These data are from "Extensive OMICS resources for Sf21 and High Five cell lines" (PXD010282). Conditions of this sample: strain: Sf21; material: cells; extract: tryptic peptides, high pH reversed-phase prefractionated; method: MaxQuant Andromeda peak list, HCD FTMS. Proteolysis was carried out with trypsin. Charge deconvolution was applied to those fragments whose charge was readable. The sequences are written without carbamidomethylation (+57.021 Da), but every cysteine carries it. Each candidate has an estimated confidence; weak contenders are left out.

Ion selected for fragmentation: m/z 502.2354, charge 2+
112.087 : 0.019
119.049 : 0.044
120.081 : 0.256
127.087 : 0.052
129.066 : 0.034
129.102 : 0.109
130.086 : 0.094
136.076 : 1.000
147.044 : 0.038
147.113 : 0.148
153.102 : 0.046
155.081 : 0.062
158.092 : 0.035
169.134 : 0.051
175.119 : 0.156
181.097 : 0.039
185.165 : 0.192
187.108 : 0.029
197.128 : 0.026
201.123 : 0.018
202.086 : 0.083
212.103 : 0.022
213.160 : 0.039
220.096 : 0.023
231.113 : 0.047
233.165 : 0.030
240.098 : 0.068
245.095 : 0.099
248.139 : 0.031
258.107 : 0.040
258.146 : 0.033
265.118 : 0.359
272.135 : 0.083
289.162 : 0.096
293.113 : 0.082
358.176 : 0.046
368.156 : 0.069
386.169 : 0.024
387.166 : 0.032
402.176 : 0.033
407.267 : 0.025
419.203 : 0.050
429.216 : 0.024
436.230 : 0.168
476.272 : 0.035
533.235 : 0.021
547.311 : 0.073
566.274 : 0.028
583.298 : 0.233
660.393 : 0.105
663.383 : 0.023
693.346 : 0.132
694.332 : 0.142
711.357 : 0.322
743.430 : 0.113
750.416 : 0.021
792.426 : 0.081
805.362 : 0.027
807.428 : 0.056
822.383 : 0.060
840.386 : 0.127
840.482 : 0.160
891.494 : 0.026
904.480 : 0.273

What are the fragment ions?
175.119 y1, 289.162 y2, 436.230 y3, 583.298 y4, 711.357 y5, 293.113 b2, 158.092 y1-NH3, 272.135 y2-NH3, 419.203 y3-NH3, 566.274 y4-NH3, 694.332 y5-NH3, 822.383 y6-H2O, 265.118 a2, 240.098 internal EQ-H2O, 258.107 internal EQ, 112.087 imm R-NH3, 120.081 imm F, 136.076 imm Y

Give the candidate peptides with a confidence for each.
YEQFFNR (99%)

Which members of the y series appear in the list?
y1, y2, y3, y4 and y5.